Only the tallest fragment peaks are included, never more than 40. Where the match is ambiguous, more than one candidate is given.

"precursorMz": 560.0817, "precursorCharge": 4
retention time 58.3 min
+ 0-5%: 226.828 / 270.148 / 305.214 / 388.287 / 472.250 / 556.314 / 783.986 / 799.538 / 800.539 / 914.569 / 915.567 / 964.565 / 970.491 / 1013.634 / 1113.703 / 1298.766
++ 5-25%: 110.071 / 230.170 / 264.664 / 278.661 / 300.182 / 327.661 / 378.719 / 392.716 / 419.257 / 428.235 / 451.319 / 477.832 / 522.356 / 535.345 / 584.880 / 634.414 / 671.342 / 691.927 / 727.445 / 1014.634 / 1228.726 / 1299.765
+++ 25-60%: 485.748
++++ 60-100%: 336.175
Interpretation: (tmtpro)-NHDIADVVDK(tmtpro)AK(tmtpro) (99%)
Mods: a TMTpro tag on the N-terminus, a TMTpro tag on K10 and a TMTpro tag on K12
Theoretical neutral mass: 2236.2997 Da
Matched intensity: 77%
Bonds covered: 11 of 11
Precursor neutral mass: 2236.298 Da
Order taken from the database: none
Fragment annotation: 110.071 [H immonium], 270.148 [b2-NH3++], 278.661 [b2++], 305.214 [whole tag], 327.661 [b3-NH3++], 336.175 [b3++], 392.716 [b4++], 419.257 [b1], 428.235 [b5++], 451.319 [y1], 477.832 [y3++], 485.748 [b6++], 522.356 [y2], 535.345 [y4++], 556.314 [b2], 584.880 [y5++], 634.414 [y6++], 671.342 [b3], 691.927 [y7++], 727.445 [y8++], 783.986 [y9++], 970.491 [b6]

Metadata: Peptides were generated by digestion with trypsin. The mass spectrometer was Orbitrap Fusion Lumos.